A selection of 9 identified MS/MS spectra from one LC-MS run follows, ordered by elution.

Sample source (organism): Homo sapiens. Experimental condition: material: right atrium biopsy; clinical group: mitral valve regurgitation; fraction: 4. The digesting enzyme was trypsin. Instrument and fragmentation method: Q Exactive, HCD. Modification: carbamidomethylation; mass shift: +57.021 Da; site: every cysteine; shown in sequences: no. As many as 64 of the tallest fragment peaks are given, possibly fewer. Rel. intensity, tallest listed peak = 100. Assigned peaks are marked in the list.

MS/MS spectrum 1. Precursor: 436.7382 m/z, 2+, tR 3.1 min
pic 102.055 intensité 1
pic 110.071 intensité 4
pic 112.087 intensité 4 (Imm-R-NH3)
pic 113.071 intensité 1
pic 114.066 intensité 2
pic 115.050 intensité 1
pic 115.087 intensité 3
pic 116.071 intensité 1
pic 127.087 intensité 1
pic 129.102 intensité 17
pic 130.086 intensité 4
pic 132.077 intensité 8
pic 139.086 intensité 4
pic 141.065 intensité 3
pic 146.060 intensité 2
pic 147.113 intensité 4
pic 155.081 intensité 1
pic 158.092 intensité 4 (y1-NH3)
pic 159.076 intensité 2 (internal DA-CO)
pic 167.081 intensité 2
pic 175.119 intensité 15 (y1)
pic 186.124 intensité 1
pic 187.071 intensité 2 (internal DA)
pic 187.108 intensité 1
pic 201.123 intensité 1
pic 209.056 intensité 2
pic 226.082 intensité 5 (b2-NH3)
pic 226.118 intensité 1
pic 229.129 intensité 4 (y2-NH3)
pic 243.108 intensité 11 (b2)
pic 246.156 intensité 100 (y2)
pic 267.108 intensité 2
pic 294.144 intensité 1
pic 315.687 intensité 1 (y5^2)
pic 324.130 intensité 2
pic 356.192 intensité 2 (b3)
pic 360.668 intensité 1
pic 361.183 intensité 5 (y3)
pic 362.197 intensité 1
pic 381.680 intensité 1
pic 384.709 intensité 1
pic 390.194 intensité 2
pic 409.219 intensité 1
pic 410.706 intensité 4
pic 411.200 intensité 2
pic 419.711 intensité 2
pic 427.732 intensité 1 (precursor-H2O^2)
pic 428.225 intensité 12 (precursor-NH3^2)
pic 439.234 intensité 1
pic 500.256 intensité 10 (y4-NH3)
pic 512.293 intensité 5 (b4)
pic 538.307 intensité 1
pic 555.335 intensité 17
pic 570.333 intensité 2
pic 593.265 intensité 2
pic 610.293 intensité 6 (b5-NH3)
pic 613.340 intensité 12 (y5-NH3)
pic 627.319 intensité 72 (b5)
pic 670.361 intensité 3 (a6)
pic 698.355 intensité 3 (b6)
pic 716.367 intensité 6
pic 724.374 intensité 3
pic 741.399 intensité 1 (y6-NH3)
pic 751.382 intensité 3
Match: NQIRDAR (almost certain)
Mods: none
Calculated mass: 871.4624 Da
Share of listed intensity explained: 70%
Cleavages seen: 5 of 6
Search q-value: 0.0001
Precursor neutral mass: 871.462 Da

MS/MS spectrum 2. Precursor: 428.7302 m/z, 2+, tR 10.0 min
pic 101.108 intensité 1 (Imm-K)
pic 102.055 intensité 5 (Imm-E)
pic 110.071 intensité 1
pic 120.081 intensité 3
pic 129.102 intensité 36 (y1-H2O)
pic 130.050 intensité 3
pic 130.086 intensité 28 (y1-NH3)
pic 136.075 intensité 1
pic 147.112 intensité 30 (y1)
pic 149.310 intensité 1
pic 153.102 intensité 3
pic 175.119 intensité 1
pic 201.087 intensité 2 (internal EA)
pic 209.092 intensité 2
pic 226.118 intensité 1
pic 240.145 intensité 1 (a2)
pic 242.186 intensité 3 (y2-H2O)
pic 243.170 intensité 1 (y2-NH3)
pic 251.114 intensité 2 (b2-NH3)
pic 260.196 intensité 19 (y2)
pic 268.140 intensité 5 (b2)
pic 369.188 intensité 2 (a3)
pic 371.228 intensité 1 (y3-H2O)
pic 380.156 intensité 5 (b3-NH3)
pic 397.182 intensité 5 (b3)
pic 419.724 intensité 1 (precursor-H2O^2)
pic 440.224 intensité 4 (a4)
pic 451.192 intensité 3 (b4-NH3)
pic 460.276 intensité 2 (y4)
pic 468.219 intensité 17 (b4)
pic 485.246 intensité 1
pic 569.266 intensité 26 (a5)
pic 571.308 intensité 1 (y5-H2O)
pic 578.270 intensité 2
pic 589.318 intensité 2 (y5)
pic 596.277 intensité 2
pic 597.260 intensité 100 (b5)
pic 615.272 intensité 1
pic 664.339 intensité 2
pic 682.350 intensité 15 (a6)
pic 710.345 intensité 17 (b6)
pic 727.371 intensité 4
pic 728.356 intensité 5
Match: (pyro)-QREAELK (almost certain)
Mods: cyclisation to pyroglutamate on the N-terminus
Calculated mass: 855.4450 Da
Share of listed intensity explained: 91%
Cleavages seen: 5 of 6
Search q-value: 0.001
Protein's organism: Homo sapiens
Precursor neutral mass: 855.446 Da

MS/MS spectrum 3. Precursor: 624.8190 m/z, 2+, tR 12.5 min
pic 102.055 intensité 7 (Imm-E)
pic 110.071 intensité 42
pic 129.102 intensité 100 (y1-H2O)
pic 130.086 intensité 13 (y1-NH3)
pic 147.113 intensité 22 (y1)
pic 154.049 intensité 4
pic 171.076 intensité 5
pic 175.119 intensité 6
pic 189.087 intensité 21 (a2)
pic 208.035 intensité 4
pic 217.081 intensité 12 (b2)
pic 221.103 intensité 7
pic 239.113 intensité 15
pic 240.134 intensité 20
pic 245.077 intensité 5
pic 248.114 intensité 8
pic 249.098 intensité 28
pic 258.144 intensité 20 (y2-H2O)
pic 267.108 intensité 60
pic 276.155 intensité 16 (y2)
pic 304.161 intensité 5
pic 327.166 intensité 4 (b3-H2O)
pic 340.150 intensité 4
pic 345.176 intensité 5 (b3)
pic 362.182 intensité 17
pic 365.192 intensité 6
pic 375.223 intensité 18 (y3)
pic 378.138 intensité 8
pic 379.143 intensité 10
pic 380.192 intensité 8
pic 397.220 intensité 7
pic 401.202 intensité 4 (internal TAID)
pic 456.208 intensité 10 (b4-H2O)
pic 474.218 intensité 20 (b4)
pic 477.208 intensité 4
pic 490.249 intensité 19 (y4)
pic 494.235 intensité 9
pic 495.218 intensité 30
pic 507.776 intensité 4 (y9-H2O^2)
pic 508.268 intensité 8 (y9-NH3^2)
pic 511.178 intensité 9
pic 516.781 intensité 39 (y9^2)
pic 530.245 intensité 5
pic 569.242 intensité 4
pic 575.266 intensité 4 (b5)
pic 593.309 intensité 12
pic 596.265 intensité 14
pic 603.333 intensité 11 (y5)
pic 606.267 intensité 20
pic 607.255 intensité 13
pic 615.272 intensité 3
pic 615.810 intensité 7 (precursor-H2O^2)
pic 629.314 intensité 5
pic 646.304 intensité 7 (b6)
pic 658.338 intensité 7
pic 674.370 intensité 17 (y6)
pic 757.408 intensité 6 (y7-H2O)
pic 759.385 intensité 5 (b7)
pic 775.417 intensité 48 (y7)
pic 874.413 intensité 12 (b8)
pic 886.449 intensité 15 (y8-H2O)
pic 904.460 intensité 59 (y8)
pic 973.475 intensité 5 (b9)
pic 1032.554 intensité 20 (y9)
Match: SEKETAIDVEK (almost certain)
Mods: none
Calculated mass: 1247.6245 Da
Share of listed intensity explained: 58%
Cleavages seen: 9 of 10
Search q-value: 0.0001
Protein's organism: Homo sapiens
Precursor neutral mass: 1247.623 Da

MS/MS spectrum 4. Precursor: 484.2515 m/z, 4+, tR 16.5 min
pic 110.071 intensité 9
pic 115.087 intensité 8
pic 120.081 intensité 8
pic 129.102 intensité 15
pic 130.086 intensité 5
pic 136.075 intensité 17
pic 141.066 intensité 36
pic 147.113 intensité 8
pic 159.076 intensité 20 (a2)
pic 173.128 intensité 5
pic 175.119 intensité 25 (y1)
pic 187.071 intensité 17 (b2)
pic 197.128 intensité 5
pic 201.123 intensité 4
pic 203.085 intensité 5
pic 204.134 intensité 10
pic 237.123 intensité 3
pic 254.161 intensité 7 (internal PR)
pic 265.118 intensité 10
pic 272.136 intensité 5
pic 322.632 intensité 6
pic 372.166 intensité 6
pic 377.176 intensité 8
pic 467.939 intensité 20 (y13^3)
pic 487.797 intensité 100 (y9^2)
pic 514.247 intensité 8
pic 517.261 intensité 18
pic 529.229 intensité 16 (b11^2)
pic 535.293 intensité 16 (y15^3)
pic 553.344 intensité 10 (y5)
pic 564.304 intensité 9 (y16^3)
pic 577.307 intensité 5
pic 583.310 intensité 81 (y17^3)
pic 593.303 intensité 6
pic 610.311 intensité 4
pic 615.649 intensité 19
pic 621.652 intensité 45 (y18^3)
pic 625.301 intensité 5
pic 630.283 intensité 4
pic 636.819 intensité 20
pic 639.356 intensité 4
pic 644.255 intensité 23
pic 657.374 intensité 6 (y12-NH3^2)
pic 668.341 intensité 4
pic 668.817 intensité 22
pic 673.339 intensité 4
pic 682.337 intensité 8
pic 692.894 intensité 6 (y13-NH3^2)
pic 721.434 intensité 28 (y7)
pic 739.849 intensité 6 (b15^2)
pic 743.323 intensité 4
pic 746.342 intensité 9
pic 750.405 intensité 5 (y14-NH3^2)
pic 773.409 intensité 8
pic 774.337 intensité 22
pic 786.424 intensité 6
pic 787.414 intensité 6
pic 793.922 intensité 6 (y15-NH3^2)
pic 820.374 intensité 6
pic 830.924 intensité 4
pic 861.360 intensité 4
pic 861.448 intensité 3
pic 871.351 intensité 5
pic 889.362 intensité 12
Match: ADGSSDAAREPRPAPAPIR (almost certain)
Mods: none
Calculated mass: 1932.9766 Da
Share of listed intensity explained: 50%
Cleavages seen: 11 of 18
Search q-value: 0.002
Protein's organism: Homo sapiens
Precursor neutral mass: 1932.977 Da

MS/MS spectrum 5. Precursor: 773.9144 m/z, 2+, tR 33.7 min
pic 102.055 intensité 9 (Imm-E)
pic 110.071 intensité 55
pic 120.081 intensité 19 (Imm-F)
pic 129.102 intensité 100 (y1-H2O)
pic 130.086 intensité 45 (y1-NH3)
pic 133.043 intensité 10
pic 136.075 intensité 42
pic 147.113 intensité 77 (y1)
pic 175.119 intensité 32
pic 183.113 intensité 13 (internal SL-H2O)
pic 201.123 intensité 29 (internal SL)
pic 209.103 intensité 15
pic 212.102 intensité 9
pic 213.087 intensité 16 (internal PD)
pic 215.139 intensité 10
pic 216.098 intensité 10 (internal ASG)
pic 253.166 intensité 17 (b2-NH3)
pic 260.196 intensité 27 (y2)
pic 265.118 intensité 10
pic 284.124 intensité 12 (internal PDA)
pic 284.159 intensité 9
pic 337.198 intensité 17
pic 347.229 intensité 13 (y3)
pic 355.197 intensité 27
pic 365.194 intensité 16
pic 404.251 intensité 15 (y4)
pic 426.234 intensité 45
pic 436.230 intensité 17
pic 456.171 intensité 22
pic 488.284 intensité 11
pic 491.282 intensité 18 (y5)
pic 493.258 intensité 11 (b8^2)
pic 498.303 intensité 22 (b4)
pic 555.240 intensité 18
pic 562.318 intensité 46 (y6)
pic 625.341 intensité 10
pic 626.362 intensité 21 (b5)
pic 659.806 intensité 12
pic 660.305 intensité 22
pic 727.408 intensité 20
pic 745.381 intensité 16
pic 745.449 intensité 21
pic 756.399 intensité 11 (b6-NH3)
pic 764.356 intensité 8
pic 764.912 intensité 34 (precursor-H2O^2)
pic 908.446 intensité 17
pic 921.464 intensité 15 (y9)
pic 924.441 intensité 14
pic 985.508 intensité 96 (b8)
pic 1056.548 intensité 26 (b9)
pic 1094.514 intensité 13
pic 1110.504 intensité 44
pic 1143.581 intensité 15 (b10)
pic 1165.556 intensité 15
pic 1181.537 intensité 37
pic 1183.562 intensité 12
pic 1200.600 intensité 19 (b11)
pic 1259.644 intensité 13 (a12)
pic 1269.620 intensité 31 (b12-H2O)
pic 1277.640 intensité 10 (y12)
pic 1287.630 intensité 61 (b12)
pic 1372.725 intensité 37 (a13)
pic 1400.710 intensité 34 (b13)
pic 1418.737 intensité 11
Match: IRVEQFPDASGSLK (almost certain)
Mods: none
Calculated mass: 1545.8151 Da
Share of listed intensity explained: 59%
Cleavages seen: 9 of 13
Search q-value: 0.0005
Protein's organism: Homo sapiens
Precursor neutral mass: 1545.814 Da

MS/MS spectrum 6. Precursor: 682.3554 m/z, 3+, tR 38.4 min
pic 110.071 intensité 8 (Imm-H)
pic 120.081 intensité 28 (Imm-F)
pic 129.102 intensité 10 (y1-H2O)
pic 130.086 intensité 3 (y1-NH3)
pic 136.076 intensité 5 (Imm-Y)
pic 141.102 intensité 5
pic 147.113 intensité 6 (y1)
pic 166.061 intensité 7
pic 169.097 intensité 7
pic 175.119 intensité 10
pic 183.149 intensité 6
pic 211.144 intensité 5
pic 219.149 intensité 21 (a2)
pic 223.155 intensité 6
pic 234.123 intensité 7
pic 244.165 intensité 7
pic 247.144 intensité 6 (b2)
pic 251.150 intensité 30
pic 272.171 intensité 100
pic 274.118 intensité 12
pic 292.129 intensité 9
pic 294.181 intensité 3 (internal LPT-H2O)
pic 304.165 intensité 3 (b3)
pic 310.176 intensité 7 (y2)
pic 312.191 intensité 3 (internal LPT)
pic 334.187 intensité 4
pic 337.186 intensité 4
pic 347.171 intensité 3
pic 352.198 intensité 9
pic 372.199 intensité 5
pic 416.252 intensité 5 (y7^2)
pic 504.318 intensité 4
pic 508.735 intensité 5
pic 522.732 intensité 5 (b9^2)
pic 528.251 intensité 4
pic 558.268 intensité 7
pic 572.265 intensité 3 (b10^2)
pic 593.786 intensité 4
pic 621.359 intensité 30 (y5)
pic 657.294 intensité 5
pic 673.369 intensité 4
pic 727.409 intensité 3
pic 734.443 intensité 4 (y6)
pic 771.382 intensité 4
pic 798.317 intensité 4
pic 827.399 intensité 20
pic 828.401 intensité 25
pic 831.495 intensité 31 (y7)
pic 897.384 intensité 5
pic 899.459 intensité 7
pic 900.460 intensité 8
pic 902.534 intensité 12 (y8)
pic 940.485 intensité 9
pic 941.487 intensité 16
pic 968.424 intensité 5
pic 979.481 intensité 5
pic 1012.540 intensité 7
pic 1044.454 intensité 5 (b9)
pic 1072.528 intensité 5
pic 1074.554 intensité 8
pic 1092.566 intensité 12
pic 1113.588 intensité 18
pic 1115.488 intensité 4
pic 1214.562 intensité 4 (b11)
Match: VFGAHKDCEVAPLPTIYK (almost certain)
Mods: only the fixed ones
Calculated mass: 2044.0452 Da
Share of listed intensity explained: 32%
Cleavages seen: 9 of 17
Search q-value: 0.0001
Protein's organism: Homo sapiens
Precursor neutral mass: 2044.044 Da
Further peaks fit a co-eluting peptide: LHTLGDNLLDPR [z=2] - 175.119 (y1), 251.150 (b2), 272.171 (y2), 352.198 (b3), 727.409 (y6), 899.459 (y8), 1012.540 (y9), 1092.566 (b10), 1113.588 (y10)

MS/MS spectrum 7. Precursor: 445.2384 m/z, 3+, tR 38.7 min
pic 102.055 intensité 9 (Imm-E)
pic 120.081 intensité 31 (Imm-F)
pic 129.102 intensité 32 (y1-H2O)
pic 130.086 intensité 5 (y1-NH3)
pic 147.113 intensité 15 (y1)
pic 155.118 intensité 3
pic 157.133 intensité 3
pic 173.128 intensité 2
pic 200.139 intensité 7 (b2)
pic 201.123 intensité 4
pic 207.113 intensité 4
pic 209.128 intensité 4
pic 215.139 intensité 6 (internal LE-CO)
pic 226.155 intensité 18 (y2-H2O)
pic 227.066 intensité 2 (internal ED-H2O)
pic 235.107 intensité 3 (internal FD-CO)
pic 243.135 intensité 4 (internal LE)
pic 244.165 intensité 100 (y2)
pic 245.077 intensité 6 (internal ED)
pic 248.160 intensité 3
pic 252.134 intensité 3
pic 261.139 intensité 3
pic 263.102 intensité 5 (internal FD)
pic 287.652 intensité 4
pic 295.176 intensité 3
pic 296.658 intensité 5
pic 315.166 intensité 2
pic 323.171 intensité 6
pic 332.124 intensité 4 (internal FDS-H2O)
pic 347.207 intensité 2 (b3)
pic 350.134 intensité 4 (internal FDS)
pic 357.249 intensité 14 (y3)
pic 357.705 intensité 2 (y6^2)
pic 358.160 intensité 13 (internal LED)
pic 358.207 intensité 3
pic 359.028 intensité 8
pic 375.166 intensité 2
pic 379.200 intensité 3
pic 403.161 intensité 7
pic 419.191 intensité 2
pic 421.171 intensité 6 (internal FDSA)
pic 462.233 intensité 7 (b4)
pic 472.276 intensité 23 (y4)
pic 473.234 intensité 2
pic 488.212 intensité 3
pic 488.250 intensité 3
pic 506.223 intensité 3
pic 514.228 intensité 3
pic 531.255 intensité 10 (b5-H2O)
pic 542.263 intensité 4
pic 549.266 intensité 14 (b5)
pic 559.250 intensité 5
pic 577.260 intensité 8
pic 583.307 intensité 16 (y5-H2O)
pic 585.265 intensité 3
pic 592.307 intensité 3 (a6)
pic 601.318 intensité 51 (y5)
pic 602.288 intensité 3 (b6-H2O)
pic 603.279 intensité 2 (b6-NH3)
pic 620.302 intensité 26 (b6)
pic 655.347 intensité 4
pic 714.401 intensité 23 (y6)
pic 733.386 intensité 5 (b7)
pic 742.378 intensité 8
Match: AKFDSALEDLPK (almost certain)
Mods: none
Calculated mass: 1332.6925 Da
Share of listed intensity explained: 80%
Cleavages seen: 10 of 11
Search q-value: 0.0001
Protein's organism: Homo sapiens
Precursor neutral mass: 1332.693 Da

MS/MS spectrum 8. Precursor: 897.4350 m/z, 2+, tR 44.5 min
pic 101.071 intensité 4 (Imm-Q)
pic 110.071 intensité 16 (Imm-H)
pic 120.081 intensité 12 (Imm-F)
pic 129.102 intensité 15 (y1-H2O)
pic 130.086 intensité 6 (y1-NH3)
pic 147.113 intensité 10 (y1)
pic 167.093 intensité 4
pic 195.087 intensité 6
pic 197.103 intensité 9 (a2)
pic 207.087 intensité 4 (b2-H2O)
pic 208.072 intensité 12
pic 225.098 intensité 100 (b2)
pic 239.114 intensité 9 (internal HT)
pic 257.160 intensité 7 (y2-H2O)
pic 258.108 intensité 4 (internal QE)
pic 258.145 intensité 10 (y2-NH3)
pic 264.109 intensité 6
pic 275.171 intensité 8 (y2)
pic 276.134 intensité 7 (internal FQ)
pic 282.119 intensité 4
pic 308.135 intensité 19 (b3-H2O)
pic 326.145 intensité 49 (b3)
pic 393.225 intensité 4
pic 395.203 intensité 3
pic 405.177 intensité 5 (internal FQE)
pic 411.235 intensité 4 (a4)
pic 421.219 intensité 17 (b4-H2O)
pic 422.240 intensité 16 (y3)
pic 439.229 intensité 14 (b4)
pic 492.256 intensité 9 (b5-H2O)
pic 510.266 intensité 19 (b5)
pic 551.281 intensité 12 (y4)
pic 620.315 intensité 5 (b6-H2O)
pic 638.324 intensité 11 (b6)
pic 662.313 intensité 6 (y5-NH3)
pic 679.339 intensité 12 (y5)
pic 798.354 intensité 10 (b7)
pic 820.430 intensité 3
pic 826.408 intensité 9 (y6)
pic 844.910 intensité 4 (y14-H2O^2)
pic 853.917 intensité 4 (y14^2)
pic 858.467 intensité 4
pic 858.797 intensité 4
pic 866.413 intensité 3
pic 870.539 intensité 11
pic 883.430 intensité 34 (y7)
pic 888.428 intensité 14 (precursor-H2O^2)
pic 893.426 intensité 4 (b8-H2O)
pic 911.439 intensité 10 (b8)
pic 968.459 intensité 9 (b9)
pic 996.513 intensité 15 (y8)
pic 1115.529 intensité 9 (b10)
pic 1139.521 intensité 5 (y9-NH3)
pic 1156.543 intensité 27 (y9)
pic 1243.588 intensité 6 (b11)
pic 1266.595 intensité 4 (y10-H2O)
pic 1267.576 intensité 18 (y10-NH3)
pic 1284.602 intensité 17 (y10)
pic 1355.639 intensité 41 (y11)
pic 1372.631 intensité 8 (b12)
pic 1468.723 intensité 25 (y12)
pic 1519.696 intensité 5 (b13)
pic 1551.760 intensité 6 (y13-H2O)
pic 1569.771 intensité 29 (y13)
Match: SHTLAQCLGFQEFQK (almost certain)
Mods: only the fixed ones
Calculated mass: 1792.8567 Da
Share of listed intensity explained: 92%
Cleavages seen: 14 of 14
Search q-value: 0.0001
Protein's organism: Homo sapiens
Precursor neutral mass: 1792.855 Da

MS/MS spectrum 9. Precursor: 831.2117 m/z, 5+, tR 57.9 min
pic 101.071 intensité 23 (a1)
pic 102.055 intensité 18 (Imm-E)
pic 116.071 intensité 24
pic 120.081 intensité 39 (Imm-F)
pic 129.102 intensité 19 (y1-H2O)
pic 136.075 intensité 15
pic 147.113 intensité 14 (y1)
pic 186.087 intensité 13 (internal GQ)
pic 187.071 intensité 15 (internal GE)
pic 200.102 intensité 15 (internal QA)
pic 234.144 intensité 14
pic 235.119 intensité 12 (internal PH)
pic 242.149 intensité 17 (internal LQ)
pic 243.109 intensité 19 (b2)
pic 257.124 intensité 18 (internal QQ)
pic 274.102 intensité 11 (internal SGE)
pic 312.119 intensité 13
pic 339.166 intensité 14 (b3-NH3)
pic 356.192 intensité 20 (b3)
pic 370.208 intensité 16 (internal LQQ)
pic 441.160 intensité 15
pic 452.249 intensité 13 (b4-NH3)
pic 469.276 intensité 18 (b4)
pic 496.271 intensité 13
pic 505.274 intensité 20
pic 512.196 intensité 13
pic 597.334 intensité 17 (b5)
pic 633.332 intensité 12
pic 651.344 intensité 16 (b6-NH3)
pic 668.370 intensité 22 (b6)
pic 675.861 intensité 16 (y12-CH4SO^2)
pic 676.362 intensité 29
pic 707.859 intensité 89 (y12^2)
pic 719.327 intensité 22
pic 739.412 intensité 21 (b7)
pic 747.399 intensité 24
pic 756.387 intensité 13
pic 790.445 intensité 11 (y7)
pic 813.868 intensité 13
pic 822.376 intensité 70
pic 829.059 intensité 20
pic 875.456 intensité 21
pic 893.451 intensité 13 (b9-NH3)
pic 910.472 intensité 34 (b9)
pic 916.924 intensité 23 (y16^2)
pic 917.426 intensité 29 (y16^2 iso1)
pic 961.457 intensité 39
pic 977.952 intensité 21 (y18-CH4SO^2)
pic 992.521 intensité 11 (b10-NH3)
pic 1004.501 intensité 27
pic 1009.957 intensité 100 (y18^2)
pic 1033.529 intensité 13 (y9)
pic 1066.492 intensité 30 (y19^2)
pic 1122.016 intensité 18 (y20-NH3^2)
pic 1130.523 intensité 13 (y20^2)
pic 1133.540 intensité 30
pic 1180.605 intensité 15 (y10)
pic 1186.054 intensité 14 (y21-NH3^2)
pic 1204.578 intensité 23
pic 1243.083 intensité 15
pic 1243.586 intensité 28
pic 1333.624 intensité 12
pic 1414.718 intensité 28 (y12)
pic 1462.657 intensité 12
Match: QNLLQAAGNVGQASGELLQQIGESDTDPHFQDALM(ox)QLAK (highly likely)
Mods: oxidation on M35
Calculated mass: 4151.0230 Da
Share of listed intensity explained: 62%
Cleavages seen: 16 of 38
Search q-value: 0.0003
Protein's organism: Homo sapiens
Precursor neutral mass: 4151.022 Da